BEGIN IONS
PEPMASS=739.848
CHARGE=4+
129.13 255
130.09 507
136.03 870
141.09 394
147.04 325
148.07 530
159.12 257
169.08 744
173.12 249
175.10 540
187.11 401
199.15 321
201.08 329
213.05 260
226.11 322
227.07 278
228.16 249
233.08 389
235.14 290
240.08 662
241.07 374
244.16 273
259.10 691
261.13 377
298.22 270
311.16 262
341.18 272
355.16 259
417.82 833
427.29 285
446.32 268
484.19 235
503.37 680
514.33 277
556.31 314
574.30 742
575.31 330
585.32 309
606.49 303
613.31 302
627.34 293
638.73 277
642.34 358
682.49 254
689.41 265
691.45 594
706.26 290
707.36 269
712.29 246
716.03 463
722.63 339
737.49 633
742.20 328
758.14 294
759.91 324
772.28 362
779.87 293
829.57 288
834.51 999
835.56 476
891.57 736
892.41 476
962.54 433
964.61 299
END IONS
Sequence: YAASDS(+79.97)EPERDELLVPAAAGPYATVQR 50% / YAAS(+79.97)DSEPERDELLVPAAAGPYATVQR 50%
Too few site-determining ions to place the modification firmly.
Protein match: Caskin-1 (Caskin1, Q6P9K8)
Species: Mus musculus
Measured neutral mass: 2955.363 Da
Peak identities (first sequence): 136.03 = imm. Y | 175.10 = y1+ | 235.14 = b2+ | 446.32 = y8++ | 503.37 = y4+ | 574.30 = y5+ | 575.31 = y5+ isotope | 706.26 = b7-H3PO4+ | 737.49 = y6+ | 772.28 = b13++ | 779.87 = b14-H3PO4++ | 829.57 = b15-H3PO4++ | 834.51 = y7+ | 835.56 = y7+ isotope | 891.57 = y8+ | 892.41 = y8+ isotope | 962.54 = y9+

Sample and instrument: Material from Mus musculus was analysed. Note that the instrument was Orbitrap Fusion Lumos. The fragment scans are low resolution (about ±0.5 m/z).